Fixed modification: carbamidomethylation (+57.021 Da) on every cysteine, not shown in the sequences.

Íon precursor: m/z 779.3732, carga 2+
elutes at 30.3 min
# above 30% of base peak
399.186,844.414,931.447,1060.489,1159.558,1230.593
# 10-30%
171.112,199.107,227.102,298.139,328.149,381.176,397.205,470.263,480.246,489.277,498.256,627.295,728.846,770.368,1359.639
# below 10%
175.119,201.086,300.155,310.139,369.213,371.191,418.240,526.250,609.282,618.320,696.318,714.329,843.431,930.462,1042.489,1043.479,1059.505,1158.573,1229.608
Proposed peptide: TPEAVESPQ[Deamidated]EASGVR
Confidence: secure
PTMs: deamidation on Q9 | Elemental formula: C64H104N18O27 | Precursor mass error: +0.0 ppm | Share of listed intensity explained: 94% | Order not shown by the fragments: P8-Q9, S12-V14
Explained peaks:
m/z 175.12: y1
m/z 418.24: y4
m/z 489.28: y5
m/z 618.32: y6
m/z 844.41: y8
m/z 931.45: y9
m/z 1060.49: y10
m/z 1159.56: y11
m/z 1230.59: y12
m/z 1359.64: y13
m/z 728.85: y14^2
m/z 199.11: b2
m/z 328.15: b3
m/z 399.19: b4
m/z 498.26: b5
m/z 627.30: b6
m/z 714.33: b7
m/z 310.14: b3-H2O
m/z 381.18: b4-H2O
m/z 480.25: b5-H2O
m/z 609.28: b6-H2O
m/z 696.32: b7-H2O
m/z 171.11: a2
m/z 300.16: a3
m/z 371.19: a4
m/z 470.26: a5
m/z 770.37: parent-H2O^2
m/z 201.09: internal EA
m/z 227.10: internal PE
m/z 298.14: internal PEA
m/z 397.21: internal PEAV
m/z 526.25: internal PEAVE

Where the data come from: Sample organism: Homo sapiens. Digested with trypsin. The method of fragmentation was HCD.